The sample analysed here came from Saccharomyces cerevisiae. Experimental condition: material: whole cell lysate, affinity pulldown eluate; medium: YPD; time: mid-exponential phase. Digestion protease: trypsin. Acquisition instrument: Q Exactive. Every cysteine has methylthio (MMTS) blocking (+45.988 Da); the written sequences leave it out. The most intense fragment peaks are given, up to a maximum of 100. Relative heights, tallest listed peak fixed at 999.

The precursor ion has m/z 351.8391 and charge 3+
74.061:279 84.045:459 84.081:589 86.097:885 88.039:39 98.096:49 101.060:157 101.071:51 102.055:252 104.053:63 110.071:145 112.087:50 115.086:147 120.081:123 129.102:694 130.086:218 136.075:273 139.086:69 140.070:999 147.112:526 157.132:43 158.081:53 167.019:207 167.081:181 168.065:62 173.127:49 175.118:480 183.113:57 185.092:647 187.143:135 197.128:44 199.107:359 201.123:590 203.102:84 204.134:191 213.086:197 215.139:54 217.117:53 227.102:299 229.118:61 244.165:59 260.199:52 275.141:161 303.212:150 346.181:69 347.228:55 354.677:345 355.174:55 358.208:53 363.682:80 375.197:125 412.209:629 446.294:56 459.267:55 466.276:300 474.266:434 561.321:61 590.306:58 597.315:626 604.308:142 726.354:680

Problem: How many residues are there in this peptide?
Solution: Number of residues: 8.

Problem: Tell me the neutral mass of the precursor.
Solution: Computed: 1052.495 Da. Method: (m/z − 1.00728) × 3.

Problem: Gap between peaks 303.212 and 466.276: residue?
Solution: A residue mass of 163.063, that of tyrosine (Y), matches the observed gap of 163.064.

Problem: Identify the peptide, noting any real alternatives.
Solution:
1) ETPEMYKR	0.99

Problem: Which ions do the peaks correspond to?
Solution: 175.118: y1 | 303.212: y2 | 466.276: y3 | 597.315: y4 | 726.354: y5 | 363.682: y5^2 | 412.209: y6^2 | 275.141: y6^3 | 354.677: y5-18^2 | 355.174: y5-17^2 | 213.086: b2-18 | 102.055: a1 | 203.102: a2 | 74.061: imm T | 84.045: imm E-18 | 84.081: imm K-17 | 104.053: imm M | 112.087: imm R-17 | 136.075: imm Y